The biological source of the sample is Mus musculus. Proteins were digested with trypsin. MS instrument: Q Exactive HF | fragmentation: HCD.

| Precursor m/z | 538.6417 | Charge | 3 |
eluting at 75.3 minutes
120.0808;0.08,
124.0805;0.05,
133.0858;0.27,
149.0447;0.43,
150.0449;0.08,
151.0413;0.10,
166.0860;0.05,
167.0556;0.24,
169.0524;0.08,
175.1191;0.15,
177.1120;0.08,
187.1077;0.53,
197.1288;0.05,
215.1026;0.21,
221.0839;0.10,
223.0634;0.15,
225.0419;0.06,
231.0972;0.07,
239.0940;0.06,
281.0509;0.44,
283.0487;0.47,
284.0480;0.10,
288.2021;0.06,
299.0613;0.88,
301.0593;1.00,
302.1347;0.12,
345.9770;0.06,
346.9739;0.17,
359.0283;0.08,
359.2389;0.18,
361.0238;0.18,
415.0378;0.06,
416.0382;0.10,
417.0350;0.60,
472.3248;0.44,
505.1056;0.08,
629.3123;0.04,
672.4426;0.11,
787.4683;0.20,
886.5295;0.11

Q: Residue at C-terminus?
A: It is arginine (R).

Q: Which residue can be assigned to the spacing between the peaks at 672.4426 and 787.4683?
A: The spacing comes out at 115.0257. That corresponds to aspartate (D), residue mass 115.0269.

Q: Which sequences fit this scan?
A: DVLTEAVVDSILAIR
Probability correct: 0.99

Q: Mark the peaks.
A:
a2 187.1077
y4 472.3248
b2 215.1026
y7 787.4683
y3 359.2389
y1 175.1191
internal TEA 302.1347
y6 672.4426
y8 886.5295
y2 288.2021
b6 629.3123

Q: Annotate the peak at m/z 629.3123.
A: The ion at m/z 629.3123 is b6, corresponding to the first 6 residues (DVLTEA), charge 1+.